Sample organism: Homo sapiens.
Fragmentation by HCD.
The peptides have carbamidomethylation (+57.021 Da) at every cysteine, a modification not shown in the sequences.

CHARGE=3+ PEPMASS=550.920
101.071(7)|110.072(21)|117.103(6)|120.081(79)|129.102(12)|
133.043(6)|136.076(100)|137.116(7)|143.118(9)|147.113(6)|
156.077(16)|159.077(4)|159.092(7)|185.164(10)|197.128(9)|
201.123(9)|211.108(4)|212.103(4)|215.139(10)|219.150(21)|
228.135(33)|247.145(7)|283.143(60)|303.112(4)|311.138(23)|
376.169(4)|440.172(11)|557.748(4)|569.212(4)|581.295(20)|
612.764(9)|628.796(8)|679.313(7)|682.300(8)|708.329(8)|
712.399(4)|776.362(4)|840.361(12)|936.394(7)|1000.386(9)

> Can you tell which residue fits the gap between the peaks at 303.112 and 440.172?
The gap amounts to 137.060; the matching residue is histidine (H) at residue mass 137.059.

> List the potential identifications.
YFVQLCSALEHM(ox)H
How sure: secure, 99%
Other candidates: none in contention

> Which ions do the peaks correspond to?
136.076 Imm-Y, 120.081 Imm-F, 283.143 a2+, 228.135 int VQ, 311.138 b2+, 219.150 int FV-CO, 110.072 Imm-H, 156.077 y1+, 840.361 y7+, 440.172 y3+, 1000.386 y8+, 612.764 y10-NH3++, 682.300 y5+, 936.394 y8-CH4SO+, 101.071 Imm-Q, 247.145 int FV, 133.043 Imm-C(cam), 376.169 y3-CH4SO+, 159.077 int SA, 303.112 y2+, 776.362 y7-CH4SO+, 569.212 y4+

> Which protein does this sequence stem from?
Serine/threonine-protein kinase Nek7 (NEK7, Q8TDX7), residues 141 to 153.

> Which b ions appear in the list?
b2.